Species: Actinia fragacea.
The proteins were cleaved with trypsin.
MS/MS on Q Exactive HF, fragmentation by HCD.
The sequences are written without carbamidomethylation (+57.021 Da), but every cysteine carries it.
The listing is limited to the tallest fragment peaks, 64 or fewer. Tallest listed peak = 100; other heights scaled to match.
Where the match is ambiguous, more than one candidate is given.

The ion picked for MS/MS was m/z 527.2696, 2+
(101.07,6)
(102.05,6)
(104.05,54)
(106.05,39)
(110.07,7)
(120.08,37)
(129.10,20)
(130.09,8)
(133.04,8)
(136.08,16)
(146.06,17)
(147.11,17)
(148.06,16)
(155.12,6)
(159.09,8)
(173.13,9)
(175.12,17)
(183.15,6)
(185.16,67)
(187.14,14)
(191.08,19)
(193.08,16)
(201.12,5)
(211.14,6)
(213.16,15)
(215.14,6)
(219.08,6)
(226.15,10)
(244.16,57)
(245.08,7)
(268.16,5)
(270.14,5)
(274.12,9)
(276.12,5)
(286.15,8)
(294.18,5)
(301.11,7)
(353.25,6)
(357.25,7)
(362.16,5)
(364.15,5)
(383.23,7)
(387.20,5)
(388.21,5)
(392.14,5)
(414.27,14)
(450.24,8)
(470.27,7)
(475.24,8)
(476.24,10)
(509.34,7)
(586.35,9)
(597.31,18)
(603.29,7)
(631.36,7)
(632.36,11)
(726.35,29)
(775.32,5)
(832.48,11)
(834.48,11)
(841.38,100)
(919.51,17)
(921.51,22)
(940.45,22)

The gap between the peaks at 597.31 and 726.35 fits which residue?
A gap of 129.04 fits glutamate (E), residue mass 129.04.

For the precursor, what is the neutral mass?
Neutral mass = 2 × (m/z − 1.00728) = 1052.525 Da.

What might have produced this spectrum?
IVDEFFQR [confident, 99%]

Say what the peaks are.
y6 at 841.38 | a2 at 185.16 | Imm-F at 120.08 | y5 at 726.35 | y7 at 940.45 | y4 at 597.31 | y1 at 175.12 | b2 at 213.16 | y2-NH3 at 286.15 | y3 at 450.24 | Imm-Q at 101.07 | Imm-E at 102.05 | DEF internal at 392.14

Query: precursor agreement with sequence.
Calc. m/z 527.2718, error -4.2 ppm.